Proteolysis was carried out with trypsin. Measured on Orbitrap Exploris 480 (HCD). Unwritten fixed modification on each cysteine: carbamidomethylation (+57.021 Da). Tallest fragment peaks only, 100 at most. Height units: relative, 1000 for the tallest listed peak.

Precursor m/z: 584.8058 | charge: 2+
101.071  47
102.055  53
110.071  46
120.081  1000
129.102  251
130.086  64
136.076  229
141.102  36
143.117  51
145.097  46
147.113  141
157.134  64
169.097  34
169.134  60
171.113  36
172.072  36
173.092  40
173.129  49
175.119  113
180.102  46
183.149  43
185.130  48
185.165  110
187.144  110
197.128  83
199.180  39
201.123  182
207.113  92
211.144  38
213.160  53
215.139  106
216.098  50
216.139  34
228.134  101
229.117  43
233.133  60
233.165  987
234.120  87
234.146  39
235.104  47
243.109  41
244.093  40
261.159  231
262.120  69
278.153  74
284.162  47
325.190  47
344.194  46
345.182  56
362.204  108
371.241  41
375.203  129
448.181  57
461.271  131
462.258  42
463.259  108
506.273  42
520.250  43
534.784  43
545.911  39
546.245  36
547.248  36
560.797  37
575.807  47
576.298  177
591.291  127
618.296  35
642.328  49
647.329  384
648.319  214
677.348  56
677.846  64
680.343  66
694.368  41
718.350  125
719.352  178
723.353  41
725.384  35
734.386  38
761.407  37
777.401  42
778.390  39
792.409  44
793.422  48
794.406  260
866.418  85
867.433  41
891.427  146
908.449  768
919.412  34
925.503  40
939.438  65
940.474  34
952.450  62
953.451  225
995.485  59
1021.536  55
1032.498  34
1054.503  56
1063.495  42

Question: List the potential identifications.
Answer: FINFADVQSK (0.99)

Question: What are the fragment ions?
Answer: 101.071 [imm Q], 120.081 [imm F], 129.102 [y1-H2O], 130.086 [y1-NH3], 147.113 [y1], 216.098 [int QS], 228.134 [int IN], 233.165 [a2], 234.146 [y2], 261.159 [b2], 262.120 [int NF], 344.194 [y3-H2O], 362.204 [y3], 375.203 [b3], 448.181 [int NFAD], 461.271 [y4], 576.298 [y5], 647.329 [y6], 794.406 [y7], 891.427 [y8-NH3], 908.449 [y8], 1021.536 [y9]

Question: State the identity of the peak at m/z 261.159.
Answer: What appears at m/z 261.159 is b2, namely the first 2 residues (FI), charge 1+.